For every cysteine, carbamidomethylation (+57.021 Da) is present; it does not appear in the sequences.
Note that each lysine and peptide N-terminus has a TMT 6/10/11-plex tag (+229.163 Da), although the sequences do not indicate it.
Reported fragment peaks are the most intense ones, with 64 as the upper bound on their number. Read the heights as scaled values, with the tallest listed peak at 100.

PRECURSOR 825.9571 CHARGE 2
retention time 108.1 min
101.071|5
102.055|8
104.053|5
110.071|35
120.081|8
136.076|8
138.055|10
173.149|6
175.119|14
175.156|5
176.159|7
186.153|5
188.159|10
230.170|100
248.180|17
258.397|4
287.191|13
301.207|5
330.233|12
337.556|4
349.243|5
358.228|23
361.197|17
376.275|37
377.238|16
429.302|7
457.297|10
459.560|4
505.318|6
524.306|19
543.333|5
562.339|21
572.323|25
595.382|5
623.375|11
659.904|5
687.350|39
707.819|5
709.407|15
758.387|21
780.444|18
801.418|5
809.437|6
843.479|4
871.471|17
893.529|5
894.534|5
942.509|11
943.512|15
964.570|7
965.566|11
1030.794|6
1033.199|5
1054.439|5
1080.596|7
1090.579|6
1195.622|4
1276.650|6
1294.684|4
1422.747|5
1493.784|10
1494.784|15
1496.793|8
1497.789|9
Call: GAVDDAIAFGEK
Probability: 99%
PTMs: only the fixed ones | Elemental formula: C68[13C]8H121N15[15N]2O23 | Precursor error: -2.0 ppm | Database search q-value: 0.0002 | Taxon: Mus musculus | Precursor neutral mass: 1649.900 Da
Fragment annotation: 376.275 -> y(1); 505.318 -> y(2); 562.339 -> y(3); 709.407 -> y(4); 780.444 -> y(5); 893.529 -> y(6); 964.570 -> y(7); 287.191 -> b(1); 358.228 -> b(2); 457.297 -> b(3); 572.323 -> b(4); 687.350 -> b(5); 758.387 -> b(6); 871.471 -> b(7); 942.509 -> b(8); 1276.650 -> y(10)-NH3; 330.233 -> a(2); 429.302 -> a(3); 843.479 -> a(7); 102.055 -> immonium E; 120.081 -> immonium F; 230.170 -> intact tag; 894.534 -> y(6) 13C

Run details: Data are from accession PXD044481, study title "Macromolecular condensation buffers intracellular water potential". Sample origin: Mus musculus. Proteins were proteolysed with trypsin. MS/MS on Q Exactive, fragmentation by HCD.